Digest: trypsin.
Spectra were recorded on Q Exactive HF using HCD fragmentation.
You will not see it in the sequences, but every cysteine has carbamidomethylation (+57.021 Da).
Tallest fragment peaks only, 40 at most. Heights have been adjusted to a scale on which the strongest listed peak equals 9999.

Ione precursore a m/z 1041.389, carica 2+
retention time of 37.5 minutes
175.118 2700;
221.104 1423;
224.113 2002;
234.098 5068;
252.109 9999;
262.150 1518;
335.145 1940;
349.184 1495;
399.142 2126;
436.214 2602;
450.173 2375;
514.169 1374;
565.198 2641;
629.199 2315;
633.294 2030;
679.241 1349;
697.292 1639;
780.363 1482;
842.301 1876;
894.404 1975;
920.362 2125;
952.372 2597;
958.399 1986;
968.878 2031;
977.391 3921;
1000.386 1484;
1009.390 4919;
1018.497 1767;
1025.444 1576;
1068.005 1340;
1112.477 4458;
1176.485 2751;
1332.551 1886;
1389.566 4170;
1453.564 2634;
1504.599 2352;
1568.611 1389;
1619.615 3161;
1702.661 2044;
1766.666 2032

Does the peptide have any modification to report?
Yes, the peptide bears oxidation on M4 and oxidation on M15.

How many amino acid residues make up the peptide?
Residues: 19.

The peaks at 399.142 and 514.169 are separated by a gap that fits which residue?
The two peaks differ by 115.027; this matches aspartate (D), residue mass 115.027.

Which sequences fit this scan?
1. GGHM[Oxidation]DDGGYSMNFNM[Oxidation]SSSR [98%]

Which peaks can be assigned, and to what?
175.12,y1
262.15,y2
349.18,y3
436.21,y4
697.29,y6
958.40,y8
1176.49,y10
1453.56,y13
1568.61,y14
252.11,b3
399.14,b4
514.17,b5
629.20,b6
633.29,y6-CH4SO
780.36,y7-CH4SO
894.40,y8-CH4SO
1025.44,y9-CH4SO
1112.48,y10-CH4SO
1332.55,y12-CH4SO
1504.60,y14-CH4SO
1766.67,y16-CH4SO
234.10,b3-H2O
335.15,b4-CH4SO
450.17,b5-CH4SO
565.20,b6-CH4SO
679.24,b8-CH4SO
842.30,b9-CH4SO
224.11,a3
1009.39,p-CH4SO++